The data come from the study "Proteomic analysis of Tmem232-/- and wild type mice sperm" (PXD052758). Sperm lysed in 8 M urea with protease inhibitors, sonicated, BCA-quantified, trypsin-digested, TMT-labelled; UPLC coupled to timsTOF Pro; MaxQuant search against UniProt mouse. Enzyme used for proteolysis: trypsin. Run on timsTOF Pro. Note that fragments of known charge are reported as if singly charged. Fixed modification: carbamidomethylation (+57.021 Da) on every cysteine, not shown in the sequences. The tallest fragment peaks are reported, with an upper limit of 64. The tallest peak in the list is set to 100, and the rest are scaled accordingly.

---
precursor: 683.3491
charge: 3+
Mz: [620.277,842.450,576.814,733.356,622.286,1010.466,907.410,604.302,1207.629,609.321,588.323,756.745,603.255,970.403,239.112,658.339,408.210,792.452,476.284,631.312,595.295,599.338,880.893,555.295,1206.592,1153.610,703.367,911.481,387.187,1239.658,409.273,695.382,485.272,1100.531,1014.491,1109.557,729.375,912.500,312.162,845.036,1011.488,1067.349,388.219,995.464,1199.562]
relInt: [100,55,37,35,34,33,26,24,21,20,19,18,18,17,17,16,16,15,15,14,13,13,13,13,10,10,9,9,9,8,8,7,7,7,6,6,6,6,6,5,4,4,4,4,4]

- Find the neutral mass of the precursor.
  It is 2047.025 Da, since (m/z − 1.00728) × 3 gives that value.

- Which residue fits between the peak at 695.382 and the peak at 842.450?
  They sit 147.068 apart, and that matches phenylalanine (F) (residue mass 147.068).

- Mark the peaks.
  y5 = 620.277, y6 = 733.356, y8 = 1010.466, y10 = 1206.592, b2 = 239.112, b6 = 695.382, b7 = 842.450, b10 2+ = 576.814, b11 2+ = 658.339, y5-NH3 = 603.255

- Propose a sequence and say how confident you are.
  1. THFVLPFPVNYIGECVR	99%

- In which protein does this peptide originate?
  Presequence protease, mitochondrial (Pitrm1, Q8K411), residues 854 to 870.

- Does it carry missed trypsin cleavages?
  No.

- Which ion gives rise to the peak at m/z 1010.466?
  The ion y8 gives the peak at m/z 1010.466; it corresponds to the last 8 residues (NYIGECVR), charge 1+.